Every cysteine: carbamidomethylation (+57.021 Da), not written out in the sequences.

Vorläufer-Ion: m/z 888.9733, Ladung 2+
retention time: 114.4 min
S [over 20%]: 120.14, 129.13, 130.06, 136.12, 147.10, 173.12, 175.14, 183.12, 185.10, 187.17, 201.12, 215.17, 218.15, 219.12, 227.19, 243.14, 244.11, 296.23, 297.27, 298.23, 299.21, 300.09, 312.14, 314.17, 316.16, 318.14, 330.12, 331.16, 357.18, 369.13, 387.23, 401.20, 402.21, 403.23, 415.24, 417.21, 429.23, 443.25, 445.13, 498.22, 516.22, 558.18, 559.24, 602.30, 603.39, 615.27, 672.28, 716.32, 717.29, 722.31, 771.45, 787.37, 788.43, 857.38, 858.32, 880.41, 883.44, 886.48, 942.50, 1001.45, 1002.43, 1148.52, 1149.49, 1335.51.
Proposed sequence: LSIEGEFDVANSIAIAK
Confidence in the match: very strong, 99%
Modified residues: none
Chemical formula: C79H129N19O27
Mass error: +0.9 ppm
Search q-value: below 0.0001
Organism: Salmonella phage
Neutral mass: 1775.932 Da
Order not shown by the fragments: L1-S2, G5-E6, S12-I13
What each peak is: 120.14 -> immonium F; 147.10 -> y1; 173.12 -> a2; 201.12 -> b2; 218.15 -> y2; 314.17 -> b3; 331.16 -> y3; 402.21 -> y4; 415.24 -> a4; 443.25 -> b4; 602.30 -> y6; 716.32 -> y7; 787.37 -> y8; 886.48 -> y9; 1001.45 -> y10; 1148.52 -> y11

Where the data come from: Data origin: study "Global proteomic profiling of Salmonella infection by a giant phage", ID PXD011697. In terms of species, the sample is from Salmonella phage SPN3US. The sample: material: cells; medium: M9CA medium with glucose. The digesting enzyme was trypsin. Recorded on Orbitrap Fusion Lumos. Expect fragment mass errors of up to 0.5 m/z.